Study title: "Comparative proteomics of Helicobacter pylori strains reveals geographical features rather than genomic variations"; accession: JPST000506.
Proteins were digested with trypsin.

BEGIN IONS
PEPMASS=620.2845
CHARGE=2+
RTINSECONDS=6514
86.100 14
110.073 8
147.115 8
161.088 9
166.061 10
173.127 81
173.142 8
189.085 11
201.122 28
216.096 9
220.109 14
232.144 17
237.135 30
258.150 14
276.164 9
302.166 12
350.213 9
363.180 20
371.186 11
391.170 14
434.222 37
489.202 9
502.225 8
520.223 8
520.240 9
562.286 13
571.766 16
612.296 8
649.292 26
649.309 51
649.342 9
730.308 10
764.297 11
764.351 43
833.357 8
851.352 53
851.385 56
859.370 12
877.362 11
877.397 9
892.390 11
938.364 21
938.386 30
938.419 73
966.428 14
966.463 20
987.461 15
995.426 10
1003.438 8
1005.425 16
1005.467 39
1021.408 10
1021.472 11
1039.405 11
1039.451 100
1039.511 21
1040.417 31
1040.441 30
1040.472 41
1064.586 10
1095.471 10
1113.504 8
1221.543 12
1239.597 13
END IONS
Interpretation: SITSSDSQAMGR
Probability: 99%
Alternative assignments: nothing close
Modified residues: none
Chemical formula: C47H82N16O21S
Mass error: -1.3 ppm
Matched intensity: 37%
Bond coverage: 8 of 11
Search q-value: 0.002
Protein match: Urease subunit beta (ureB, P69996)
Neutral mass: 1238.554 Da
Peptide ends: one end was not made by the enzyme
Assigned peaks: [(173.127, "a2+"), (201.122, "b2+"), (232.144, "y2+"), (302.166, "b3+"), (363.180, "y3+"), (371.186, "b4-H2O+"), (434.222, "y4+"), (520.223, "y10++"), (562.286, "y5+"), (649.309, "y6+"), (833.357, "y8-H2O+"), (851.352, "y8+"), (859.370, "b9-H2O+"), (877.397, "b9+"), (938.386, "y9+"), (1039.451, "y10+")]